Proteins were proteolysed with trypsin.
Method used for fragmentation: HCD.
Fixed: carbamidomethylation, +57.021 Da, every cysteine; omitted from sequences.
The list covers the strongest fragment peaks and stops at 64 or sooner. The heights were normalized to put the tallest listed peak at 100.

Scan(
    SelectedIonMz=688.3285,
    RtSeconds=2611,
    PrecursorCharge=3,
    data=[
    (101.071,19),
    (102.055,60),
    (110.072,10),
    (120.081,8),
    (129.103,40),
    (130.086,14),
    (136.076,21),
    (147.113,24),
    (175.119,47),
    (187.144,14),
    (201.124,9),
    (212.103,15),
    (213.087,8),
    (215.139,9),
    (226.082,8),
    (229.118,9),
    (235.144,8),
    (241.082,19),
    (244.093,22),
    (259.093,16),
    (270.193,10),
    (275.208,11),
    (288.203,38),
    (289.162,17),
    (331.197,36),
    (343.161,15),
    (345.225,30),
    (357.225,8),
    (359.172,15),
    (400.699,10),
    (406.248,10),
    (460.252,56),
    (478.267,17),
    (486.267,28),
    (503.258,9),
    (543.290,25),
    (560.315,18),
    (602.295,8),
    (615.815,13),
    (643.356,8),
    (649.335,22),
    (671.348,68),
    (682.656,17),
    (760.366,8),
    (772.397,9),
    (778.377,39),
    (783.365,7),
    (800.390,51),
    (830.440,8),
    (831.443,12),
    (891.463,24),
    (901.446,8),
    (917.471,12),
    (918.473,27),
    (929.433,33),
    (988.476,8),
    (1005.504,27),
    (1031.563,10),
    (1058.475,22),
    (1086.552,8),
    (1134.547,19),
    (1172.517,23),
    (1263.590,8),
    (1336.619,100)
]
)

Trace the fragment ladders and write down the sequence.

From precursor m/z 688.3285 and charge 3+, the neutral mass comes to 2061.964 Da.

With water plus a proton (19.018) as the starting point, the y ladder from the C-terminus reads:
y1 147.113: +128.095 = K
y2 275.208: +128.095 = K
y3 406.248: +131.040 = M
y5 649.335: +243.087 = tentatively D + Q, or E + N, or G + W, order unknown
y6 778.377: +129.042 = E
y7 891.463: +113.086 = L/I
y8 1005.504: +114.041 = N
y9 1134.547: +129.043 = E
y10 1263.590: +129.043 = E
Step from the final y ion to the whole peptide (MH+): 799.38 = an unassigned stretch

b series, N-terminal end first, starting from the mass of a proton (1.007):
b2 270.193: +269.186 = tentatively L/I + R, order unknown
b3 357.225: +87.032 = S
b4 486.267: +129.042 = E
b5 543.290: +57.023 = G
b6 671.348: +128.058 = Q
b7 800.390: +129.042 = E
b8 929.433: +129.043 = E
b9 1058.475: +129.042 = E
b10 1172.517: +114.042 = N

Putting the steps together: [269.186 Da]SEGQEEENLE[243.087 Da]MKK. This is not a full sequence. Mass does not tell L from I, so L stands for either.

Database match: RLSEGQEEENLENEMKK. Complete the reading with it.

RL weighs 269.185, for the gap of 269.186.
NE weighs 243.086, for the gap of 243.087.
Whole peptide: calculated 2061.964 Da, measured 2061.964.

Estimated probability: 0.99
What each peak is:
- 101.071: Q immonium
- 102.055: E immonium
- 129.103: y1-H2O
- 130.086: y1-NH3
- 147.113: y1
- 270.193: b2
- 275.208: y2
- 357.225: b3
- 400.699: b7++
- 406.248: y3
- 486.267: b4
- 503.258: y8++
- 543.290: b5
- 643.356: a6
- 649.335: y5
- 671.348: b6
- 682.656: precursor-NH3+++
- 760.366: y6-H2O
- 772.397: a7
- 778.377: y6
- 783.365: b7-NH3
- 800.390: b7
- 891.463: y7
- 929.433: b8
- 988.476: y8-NH3
- 1005.504: y8
- 1058.475: b9
- 1134.547: y9
- 1172.517: b10
- 1263.590: y10